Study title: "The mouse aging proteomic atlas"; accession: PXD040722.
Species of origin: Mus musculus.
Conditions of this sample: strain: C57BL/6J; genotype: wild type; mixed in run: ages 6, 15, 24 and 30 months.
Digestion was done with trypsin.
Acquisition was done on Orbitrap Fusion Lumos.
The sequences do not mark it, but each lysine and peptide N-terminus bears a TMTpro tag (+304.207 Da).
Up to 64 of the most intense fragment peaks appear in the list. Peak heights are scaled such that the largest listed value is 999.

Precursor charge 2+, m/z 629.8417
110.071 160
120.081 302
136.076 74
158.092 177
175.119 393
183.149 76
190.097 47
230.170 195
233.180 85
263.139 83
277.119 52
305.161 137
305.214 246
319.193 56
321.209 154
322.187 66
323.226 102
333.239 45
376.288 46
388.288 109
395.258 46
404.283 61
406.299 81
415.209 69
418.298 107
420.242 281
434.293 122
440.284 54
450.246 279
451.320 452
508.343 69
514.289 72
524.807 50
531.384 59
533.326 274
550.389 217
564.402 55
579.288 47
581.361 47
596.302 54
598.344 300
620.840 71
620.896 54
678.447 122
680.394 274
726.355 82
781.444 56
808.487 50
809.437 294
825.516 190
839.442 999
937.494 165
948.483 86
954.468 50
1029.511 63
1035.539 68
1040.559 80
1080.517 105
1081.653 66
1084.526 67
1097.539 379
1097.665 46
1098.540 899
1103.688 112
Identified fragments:
y1 175.119
y2 322.187
y3 450.246
y4 579.288
y5 726.355
y6 839.442
b1 420.242
b2 533.326
b3 680.394
b4 809.437
b5 937.494
y1-NH3 158.092
y2-NH3 305.161
a4 781.444
p-H2O++ 620.840
imm. F 120.081
cleaved tag 305.214
Interpretation: DLFEQFR (very strong)
Modifications: only the fixed ones
Formula: C52[13C]7H88N12[15N]2O16
Matched intensity: 42%
Bond coverage: 6 of 6
Source protein: Dymeclin (Dym, Q8CHY3)
Location: 562-568
Organism: Mus musculus